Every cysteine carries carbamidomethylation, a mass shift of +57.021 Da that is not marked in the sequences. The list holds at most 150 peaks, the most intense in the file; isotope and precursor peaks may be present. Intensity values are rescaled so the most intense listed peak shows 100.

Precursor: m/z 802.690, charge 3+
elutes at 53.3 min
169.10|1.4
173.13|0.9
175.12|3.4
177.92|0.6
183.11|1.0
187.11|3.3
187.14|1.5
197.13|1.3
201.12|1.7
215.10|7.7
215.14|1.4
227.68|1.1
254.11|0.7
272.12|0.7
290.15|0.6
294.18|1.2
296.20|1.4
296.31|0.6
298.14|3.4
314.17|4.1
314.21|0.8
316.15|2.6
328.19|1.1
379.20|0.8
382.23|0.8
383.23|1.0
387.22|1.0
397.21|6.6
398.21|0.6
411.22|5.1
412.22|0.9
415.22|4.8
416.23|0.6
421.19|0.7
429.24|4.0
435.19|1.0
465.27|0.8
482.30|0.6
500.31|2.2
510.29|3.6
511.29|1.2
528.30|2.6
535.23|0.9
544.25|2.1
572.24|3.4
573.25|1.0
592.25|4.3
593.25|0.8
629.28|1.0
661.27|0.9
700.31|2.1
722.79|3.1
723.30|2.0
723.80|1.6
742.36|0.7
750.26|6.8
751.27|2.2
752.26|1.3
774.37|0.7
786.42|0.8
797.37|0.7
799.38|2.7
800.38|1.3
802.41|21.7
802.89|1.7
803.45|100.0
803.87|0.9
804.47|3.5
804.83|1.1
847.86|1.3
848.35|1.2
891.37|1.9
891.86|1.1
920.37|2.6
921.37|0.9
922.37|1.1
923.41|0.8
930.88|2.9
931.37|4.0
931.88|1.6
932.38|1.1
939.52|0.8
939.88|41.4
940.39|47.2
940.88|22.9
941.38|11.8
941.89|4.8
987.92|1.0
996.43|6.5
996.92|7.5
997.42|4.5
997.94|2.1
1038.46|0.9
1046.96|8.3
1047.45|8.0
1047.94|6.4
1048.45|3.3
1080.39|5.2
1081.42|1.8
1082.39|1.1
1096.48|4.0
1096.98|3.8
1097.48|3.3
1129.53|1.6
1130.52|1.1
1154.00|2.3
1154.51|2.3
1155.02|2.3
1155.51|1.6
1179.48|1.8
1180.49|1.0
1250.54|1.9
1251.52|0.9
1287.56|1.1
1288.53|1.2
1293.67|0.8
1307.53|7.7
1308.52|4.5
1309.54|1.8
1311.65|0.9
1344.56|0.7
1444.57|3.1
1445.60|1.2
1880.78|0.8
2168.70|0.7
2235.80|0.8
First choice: VDVTLPSSYHGAVCGLCGNM(+15.99)D(-18.01)R
Posterior probability: 60%
Observed mass: 2405.048 Da
Annotated peaks: 940.39 y17++ iso1, 939.88 y17++, 940.88 y17++ iso2, 941.38 y17++ iso3, 1046.96 y19++, 1047.45 y19++ iso1, 215.10 b2, 1307.53 y12, 996.92 y18++ iso1, 750.26 y6, 397.21 b4-H2O, 996.43 y18++, 1047.94 y19++ iso2, 1080.39 y9, 415.22 b4, 997.42 y18++ iso2, 314.17 b3, 931.37 y17-NH3++, 429.24 int. DVTL, 1096.48 y20++, 1096.98 y20++ iso1, 510.29 b5-H2O, 572.24 int. PSSYH, 175.12 y1, 298.14 int. DVT-H2O, 187.11 a2, 1097.48 y20++ iso2, 1048.45 y19++ iso3, 1444.57 y13, 722.79 y13++, 930.88 y17-H2O++, 920.37 y8, 316.15 int. DVT, 528.30 b5, 1154.00 y21++, 1155.02 y21++ iso2, 1154.51 y21++ iso1, 751.27 y6 iso1, 500.31 a5, 891.37 y16++, 1179.48 y10, 201.12 int. VT, 931.88 y17-NH3++ iso1, 187.14 int. TL-CO, 215.14 int. TL, 847.86 y15++, 197.13 int. TL-H2O, 511.29 b5-H2O iso1, 932.38 y17-NH3++ iso2, 183.11 int. VT-H2O, 987.92 y18-NH3++, 1180.49 y10 iso1, 387.22 a4, 573.25 int. PSSYH iso1, 435.19 int. PSSY, 921.37 y8 iso1, 173.13 int. VT-CO, 272.12 int. PSS, 254.11 int. PSS-H2O, 398.21 b4-H2O iso1

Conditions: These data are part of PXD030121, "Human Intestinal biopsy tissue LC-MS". Organism: Homo sapiens. Conditions of this sample: material: colon biopsy tissue; clinical group: severe ulcerative colitis; treatment: none (no infliximab history). Enzymatic digestion was performed using trypsin. Instrument: Orbitrap Exploris 480, HCD.